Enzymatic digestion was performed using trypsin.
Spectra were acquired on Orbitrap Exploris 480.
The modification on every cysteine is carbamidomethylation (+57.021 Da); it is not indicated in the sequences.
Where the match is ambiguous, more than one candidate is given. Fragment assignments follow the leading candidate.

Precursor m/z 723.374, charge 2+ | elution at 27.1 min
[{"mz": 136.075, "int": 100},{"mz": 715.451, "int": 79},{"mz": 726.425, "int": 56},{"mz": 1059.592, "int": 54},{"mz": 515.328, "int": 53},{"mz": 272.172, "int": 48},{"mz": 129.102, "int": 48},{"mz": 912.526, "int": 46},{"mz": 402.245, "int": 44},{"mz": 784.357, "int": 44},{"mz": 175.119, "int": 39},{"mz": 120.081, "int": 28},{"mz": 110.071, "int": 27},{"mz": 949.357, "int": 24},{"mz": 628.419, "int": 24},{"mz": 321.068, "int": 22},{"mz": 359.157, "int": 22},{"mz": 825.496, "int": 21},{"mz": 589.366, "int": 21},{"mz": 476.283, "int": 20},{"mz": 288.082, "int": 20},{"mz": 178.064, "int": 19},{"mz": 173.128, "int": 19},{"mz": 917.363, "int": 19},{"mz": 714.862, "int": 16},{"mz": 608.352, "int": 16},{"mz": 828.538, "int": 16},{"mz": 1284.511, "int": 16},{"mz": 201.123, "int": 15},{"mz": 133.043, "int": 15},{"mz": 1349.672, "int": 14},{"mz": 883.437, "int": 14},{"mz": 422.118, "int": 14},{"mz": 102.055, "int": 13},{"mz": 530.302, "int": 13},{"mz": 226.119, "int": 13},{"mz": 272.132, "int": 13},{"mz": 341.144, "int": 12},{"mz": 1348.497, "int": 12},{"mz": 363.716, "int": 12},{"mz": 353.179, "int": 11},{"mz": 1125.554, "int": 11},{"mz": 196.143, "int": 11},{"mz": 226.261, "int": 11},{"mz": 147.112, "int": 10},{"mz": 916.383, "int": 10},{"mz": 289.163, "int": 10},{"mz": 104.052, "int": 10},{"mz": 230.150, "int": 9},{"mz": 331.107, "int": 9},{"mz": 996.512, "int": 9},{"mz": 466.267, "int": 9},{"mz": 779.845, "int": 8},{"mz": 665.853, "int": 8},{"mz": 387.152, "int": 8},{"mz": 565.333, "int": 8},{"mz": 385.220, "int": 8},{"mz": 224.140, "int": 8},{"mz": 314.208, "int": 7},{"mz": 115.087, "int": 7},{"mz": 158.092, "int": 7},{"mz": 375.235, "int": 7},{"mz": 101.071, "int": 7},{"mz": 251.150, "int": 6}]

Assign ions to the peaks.
726.43 (y6); 1059.59 (y9); 912.53 (y8); 175.12 (y1); 120.08 (Imm-F); 110.07 (Imm-H); 359.16 (a4); 825.50 (y7); 589.37 (y5); 476.28 (y4); 288.08 (b3); 714.86 (precursor-17(2+)); 608.35 (y11(2+)); 530.30 (y9(2+)); 363.72 (y6(2+)); 665.85 (y12(2+)); 387.15 (b4); 158.09 (y1-17); 375.24 (y3)

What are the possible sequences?
DN(+0.98)GVFSVHITSLR (confidence 0.99)

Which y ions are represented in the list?
y1, y3, y4, y5, y6, y7, y8, y9, y11 and y12.

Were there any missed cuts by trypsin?
Zero.